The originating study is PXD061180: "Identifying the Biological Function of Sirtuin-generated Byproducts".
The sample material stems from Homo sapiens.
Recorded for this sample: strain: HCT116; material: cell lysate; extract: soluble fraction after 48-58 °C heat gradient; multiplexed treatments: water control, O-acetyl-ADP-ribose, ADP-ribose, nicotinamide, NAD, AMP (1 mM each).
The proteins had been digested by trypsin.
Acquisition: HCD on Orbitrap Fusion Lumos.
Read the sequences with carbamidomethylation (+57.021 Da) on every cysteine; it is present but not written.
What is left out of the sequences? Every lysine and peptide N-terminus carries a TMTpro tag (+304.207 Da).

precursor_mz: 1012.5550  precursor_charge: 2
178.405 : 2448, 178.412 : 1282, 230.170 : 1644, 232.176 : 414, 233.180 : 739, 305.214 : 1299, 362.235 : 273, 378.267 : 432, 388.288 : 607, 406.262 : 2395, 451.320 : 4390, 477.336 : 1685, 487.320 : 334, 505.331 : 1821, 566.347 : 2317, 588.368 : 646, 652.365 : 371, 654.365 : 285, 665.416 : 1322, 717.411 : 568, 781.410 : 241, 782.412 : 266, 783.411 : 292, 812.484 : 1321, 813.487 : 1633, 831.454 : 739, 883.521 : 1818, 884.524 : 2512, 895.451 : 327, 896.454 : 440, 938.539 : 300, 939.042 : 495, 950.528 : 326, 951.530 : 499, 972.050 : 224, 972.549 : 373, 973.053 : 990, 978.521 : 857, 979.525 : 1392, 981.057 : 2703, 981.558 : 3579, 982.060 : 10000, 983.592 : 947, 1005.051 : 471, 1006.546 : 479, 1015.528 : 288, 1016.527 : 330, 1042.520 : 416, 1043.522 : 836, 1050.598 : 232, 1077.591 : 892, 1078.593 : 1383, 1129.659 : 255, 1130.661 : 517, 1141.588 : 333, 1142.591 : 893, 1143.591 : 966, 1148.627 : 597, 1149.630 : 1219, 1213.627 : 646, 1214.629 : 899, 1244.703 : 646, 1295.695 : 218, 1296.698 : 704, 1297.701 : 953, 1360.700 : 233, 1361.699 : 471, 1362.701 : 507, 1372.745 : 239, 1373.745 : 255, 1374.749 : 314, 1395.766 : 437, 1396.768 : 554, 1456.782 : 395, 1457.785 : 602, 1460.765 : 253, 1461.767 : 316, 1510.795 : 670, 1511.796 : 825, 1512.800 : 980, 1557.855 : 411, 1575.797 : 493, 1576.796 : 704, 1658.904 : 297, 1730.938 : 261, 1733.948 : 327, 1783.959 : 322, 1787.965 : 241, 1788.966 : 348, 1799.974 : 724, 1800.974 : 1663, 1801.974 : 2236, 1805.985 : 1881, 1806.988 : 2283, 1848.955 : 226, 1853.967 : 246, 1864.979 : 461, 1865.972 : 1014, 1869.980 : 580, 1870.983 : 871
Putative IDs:
  TVM[+15.9949]ENFVAFVDK (prob. 0.99)
Modifications: oxidation on M3; Formula: C80[13C]14H148N16[15N]4O26S; Bonds covered: 11 of 11; Organism: Bos taurus; Measured neutral mass: 2023.095 Da
Fragment assignments: 451.32 (y1); 566.35 (y2); 665.42 (y3); 812.48 (y4); 883.52 (y5); 1129.66 (y7); 1372.75 (y9); 406.26 (b1); 505.33 (b2); 652.37 (b3); 781.41 (b4); 895.45 (b5); 1042.52 (b6); 1141.59 (b7); 487.32 (b2-18); 588.37 (b3-64); 717.41 (b4-64); 831.45 (b5-64); 978.52 (b6-64); 1077.59 (b7-64); 1148.63 (b8-64); 1295.70 (b9-64); 378.27 (a1); 477.34 (a2); 305.21 (whole tag); 1373.75 (y9+i); 1374.75 (y9+2i)